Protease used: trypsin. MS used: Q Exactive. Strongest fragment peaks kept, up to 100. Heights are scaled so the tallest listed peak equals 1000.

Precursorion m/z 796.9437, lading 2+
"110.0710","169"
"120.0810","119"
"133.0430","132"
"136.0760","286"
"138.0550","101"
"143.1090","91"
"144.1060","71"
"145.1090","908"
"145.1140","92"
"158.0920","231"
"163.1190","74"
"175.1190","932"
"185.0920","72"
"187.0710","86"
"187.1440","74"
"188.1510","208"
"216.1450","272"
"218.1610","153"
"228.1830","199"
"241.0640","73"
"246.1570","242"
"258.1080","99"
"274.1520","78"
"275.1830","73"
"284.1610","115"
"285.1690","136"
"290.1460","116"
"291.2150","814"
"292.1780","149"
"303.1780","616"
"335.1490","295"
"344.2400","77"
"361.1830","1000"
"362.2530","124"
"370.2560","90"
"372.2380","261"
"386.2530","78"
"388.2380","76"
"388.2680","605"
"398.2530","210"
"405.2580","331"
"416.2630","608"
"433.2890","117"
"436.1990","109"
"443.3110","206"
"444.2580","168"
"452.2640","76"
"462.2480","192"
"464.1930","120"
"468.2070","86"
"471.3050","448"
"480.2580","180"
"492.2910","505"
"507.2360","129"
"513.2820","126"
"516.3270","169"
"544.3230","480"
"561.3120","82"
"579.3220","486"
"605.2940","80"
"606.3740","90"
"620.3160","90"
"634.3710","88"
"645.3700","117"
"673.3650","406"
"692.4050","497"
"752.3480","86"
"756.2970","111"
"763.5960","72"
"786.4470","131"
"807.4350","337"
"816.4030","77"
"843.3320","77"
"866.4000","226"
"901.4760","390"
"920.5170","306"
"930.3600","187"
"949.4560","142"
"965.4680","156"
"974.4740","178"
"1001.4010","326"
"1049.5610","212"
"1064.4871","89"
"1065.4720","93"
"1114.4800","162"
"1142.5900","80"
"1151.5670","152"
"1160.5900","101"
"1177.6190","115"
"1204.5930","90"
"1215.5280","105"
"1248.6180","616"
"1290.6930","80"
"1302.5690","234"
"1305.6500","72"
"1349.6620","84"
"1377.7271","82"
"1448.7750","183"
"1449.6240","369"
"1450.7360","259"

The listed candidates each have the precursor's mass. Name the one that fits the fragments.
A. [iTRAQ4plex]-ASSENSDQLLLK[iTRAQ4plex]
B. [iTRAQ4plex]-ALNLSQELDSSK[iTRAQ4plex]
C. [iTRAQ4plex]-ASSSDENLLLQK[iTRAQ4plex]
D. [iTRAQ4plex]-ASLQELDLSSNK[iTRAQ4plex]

Choose D, [iTRAQ4plex]-ASLQELDLSSNK[iTRAQ4plex]. Matched b and y fragment ions: 5 for A, 3 for B, 5 for C and 18 for D.

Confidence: 0.99
Marked peaks:
- whole tag, 145.1090
- a1, 188.1510
- b1, 216.1450
- a2, 275.1830
- b2-H2O, 285.1690
- y1, 291.2150
- b2, 303.1780
- a3, 388.2680
- b3-H2O, 398.2530
- y2, 405.2580
- b3, 416.2630
- y3, 492.2910
- a4, 516.3270
- b4, 544.3230
- y4-H2O, 561.3120
- y4, 579.3220
- a5, 645.3700
- b5, 673.3650
- y5, 692.4050
- b6, 786.4470
- y6, 807.4350
- b7, 901.4760
- y7, 920.5170
- y8, 1049.5610
- y9-NH3, 1160.5900
- y9, 1177.6190
- y10, 1290.6930
- y11, 1377.7271